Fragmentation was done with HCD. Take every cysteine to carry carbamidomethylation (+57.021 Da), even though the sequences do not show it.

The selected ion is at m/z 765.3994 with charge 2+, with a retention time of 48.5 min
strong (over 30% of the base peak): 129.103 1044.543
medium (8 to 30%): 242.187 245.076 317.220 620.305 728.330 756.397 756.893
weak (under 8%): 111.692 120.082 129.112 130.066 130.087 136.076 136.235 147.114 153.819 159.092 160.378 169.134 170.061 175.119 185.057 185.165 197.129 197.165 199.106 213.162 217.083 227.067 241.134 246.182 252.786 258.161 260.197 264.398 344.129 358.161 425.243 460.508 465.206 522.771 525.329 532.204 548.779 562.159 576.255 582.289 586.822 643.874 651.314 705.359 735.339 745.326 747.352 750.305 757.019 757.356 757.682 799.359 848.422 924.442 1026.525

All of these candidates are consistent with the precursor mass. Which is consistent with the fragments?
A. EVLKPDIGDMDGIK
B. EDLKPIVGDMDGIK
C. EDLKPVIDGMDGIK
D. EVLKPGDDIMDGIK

Chosen: C (EDLKPVIDGMDGIK). b and y ions with a match: 5 for A, 9 for B, 11 for C and 3 for D.

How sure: near certain
Fragment matches: y1-H2O (129.103), y1-NH3 (130.087), y1 (147.114), internal PV-CO (169.134), internal VI-CO (185.165), internal PV (197.129), internal VI (213.162), a2 (217.083), b2-H2O (227.067), y2-H2O (242.187), b2 (245.076), y2 (260.197), y3 (317.220), b3 (358.161), internal PVID (425.243), y10++ (522.771), y11++ (586.822), y6 (620.305), y7 (735.339), precursor-H2O++ (756.397), precursor-NH3++ (756.893), y8 (848.422), y10-H2O (1026.525), y10 (1044.543)